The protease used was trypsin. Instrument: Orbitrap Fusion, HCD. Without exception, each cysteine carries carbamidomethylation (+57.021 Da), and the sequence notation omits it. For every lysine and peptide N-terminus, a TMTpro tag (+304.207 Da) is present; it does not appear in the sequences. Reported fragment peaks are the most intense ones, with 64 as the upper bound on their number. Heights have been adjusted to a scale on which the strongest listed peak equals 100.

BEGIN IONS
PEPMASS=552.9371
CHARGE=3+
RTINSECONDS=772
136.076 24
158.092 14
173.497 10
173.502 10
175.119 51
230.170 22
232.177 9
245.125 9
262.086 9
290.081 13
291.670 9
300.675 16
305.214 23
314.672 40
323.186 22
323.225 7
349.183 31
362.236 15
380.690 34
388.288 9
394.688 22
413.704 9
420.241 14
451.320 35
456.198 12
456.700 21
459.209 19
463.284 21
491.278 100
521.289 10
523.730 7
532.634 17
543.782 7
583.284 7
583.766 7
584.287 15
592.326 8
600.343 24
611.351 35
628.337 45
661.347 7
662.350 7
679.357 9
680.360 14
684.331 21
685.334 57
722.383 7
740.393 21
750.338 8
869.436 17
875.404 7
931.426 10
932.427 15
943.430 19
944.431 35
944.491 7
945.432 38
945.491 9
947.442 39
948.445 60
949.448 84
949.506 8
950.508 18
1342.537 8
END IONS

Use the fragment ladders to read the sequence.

The precursor ion at m/z 552.9371 carries charge 3+, so its neutral mass is 1655.789 Da.

y ions, from the C-terminus, starting at water plus a proton (19.018):
y1 451.320: +432.302 = K(+304.21)
y2 611.351: +160.031 = C(+57.02)
y3 740.393: +129.042 = E
y4 869.436: +129.043 = E
Intact peptide (MH+) less the final y ion: 787.36 = residues left unassigned

b series (read from the N-terminus; start 1.007, a proton):
b1 362.236: +361.229 = G with the terminal +304.21
b2 491.278: +129.042 = E
b3 628.337: +137.059 = H

From b 628.337, y 869.436 and the neutral mass: 160.03 = C(+57.02)

The match is the peptide GEHCEECK. Its calculated mass is 1655.789 Da.

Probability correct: 99%
Fragment annotation: 305.214 -> whole tag, 314.672 -> b3(2+), 362.236 -> b1, 394.688 -> b4(2+), 451.320 -> y1, 459.209 -> b5(2+), 463.284 -> a2, 491.278 -> b2, 523.730 -> b6(2+), 583.766 -> y6(2+), 600.343 -> a3, 611.351 -> y2, 628.337 -> b3, 722.383 -> y3-H2O, 740.393 -> y3, 869.436 -> y4